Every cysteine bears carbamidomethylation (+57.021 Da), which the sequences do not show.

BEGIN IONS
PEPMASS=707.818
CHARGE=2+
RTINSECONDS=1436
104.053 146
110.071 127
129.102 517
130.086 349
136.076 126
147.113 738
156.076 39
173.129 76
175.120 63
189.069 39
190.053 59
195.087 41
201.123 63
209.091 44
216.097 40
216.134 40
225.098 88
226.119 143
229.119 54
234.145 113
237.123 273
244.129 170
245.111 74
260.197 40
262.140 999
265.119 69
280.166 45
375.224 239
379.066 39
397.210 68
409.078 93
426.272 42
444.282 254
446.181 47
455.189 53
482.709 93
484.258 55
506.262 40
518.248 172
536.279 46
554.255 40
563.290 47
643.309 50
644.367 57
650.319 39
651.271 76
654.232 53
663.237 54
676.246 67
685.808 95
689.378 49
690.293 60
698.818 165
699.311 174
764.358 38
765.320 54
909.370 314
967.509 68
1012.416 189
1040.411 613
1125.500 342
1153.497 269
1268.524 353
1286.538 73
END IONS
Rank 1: TYDRDNSGMIDK
Certainty: 99%
Could also be: nothing close
Cleavages seen: 9 of 11 | Observed mass: 1413.621 Da
Assigned peaks: 147.113: y1; 262.140: y2; 375.224: y3; 506.262: y4; 563.290: y5; 650.319: y6; 764.358: y7; 518.248: y9^2+; 265.119: b2; 651.271: b5; 765.320: b6; 909.370: b8; 455.189: b8^2+; 1040.411: b9; 1153.497: b10; 1268.524: b11; 129.102: y1-H2O; 130.086: y1-NH3; 244.129: y2-H2O; 245.111: y2-NH3; 446.181: b8-H2O^2+; 237.123: a2; 1012.416: a9; 1125.500: a10; 698.818: p-H2O^2+; 699.311: p-NH3^2+; 189.069: internal GM; 201.123: internal ID-CO; 229.119: internal ID; 104.053: imm. M; 136.076: imm. Y

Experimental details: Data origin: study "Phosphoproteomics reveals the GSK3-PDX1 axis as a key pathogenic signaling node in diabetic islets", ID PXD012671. The study covers Homo sapiens and Mus musculus. Recorded for this sample: material: pancreatic islets. Digestion of the proteins employed trypsin. Precursors were fragmented using HCD; instrument: Q Exactive.